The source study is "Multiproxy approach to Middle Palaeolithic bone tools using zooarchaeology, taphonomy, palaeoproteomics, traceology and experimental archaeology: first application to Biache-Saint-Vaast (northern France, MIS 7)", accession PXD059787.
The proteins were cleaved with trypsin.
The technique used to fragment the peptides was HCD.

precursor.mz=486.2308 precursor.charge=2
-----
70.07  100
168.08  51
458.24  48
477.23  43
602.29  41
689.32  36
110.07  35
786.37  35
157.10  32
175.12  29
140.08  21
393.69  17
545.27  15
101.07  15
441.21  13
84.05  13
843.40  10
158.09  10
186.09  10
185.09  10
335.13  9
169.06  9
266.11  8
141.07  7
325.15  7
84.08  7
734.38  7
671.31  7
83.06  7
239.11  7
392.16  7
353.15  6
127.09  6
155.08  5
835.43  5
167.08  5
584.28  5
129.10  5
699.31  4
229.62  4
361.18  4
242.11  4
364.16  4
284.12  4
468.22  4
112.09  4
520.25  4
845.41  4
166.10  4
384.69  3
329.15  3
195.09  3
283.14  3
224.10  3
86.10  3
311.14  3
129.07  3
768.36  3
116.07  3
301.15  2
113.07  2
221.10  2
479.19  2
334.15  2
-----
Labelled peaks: {"175.12": "y1", "361.18": "y3", "458.24": "y4", "545.27": "y5", "602.29": "y6", "689.32": "y7", "786.37": "y8", "393.69": "y8²⁺", "843.40": "y9", "186.09": "b2", "283.14": "b3", "441.21": "y4-NH3", "584.28": "y6-H2O", "671.31": "y7-H2O", "768.36": "y8-H2O", "384.69": "y8-H2O²⁺", "168.08": "b2-H2O", "169.06": "b2-NH3", "266.11": "b3-NH3", "353.15": "b4-NH3", "101.07": "a1", "158.09": "a2", "477.23": "precursor-H2O²⁺", "127.09": "internal GP-CO", "155.08": "internal GP", "157.10": "internal PS-CO", "167.08": "internal PS-H2O", "185.09": "internal PS", "224.10": "internal GPS-H2O", "242.11": "internal GPS", "284.12": "internal PGE", "329.15": "internal PSGS", "70.07": "imm P", "84.05": "imm E-H2O", "112.09": "imm R-NH3"}
Proposed peptide: QGPSGSPGER (99%)
Formula: C38H62N14O16 | Mass error: +0.2 ppm | Intensity explained: 78% | Backbone bonds with an ion: 8 of 9 | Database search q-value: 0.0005 | Residues the ladder does not order: G8-E9